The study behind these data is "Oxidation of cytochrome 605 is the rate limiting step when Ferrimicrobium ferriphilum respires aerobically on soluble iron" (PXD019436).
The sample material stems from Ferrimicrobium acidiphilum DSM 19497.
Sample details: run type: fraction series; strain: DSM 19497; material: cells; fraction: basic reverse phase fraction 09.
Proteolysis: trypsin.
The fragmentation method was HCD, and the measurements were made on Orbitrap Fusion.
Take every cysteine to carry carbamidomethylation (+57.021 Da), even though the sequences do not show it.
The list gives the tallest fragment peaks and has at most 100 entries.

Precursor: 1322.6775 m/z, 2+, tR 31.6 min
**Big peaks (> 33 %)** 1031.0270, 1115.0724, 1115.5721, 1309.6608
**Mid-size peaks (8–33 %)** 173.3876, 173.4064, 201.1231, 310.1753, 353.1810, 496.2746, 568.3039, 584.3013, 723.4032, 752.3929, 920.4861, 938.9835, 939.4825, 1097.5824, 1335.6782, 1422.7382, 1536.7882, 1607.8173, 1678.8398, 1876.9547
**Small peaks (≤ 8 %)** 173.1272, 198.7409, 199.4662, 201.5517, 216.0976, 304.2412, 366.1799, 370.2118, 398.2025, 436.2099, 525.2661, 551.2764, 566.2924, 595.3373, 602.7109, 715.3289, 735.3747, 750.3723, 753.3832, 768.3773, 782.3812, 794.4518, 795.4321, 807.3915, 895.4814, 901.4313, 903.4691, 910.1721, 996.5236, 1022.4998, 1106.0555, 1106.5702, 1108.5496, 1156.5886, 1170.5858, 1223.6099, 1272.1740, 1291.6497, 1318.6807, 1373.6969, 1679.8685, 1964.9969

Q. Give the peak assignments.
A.
310.18,y2 +YK
496.27,y4 +SV
595.34,y5 +V
723.40,y7 +GA
794.45,y8 +A
895.48,y9 +T
996.52,y10 +T
1097.58,y11 +T
1309.66,y13 +PD
1422.74,y14 +L
1536.79,y15 +N
1607.82,y16 +A
1678.84,y17 +A
1876.95,y19 +PT
938.98,y19++
1031.03,y21++ +PS
1115.07,y23++ +PA
201.12,b2 +SL
584.30,b6
768.38,b8 +PS
1108.55,b12
1335.68,b14 +NL
1291.65,y13-H2O
1022.50,y21-NH3++
1106.06,y23-H2O++
1106.57,y23-NH3++
1170.59,y24-NH3++
398.20,b4-H2O
566.29,b6-H2O
750.37,b8-H2O
1318.68,b14-NH3
173.13,a2
216.10,int(SQ)
353.18,int(PAPS)
525.27,int(PSPTAA)
551.28,int(PAPSPT)
568.30,int(PTAANL)
939.48,y19++ isotope
1115.57,y23++ isotope

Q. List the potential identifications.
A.
  SLSQPAPSPTAANLPDTTTAGAVSVYK [99%]

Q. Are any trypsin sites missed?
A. No missed sites.

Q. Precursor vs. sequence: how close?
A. The expected m/z is 1322.6769, making the error +0.5 ppm.

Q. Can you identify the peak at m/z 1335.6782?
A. m/z 1335.6782 corresponds to b14, i.e. the first 14 residues (SLSQPAPSPTAANL), charge 1+.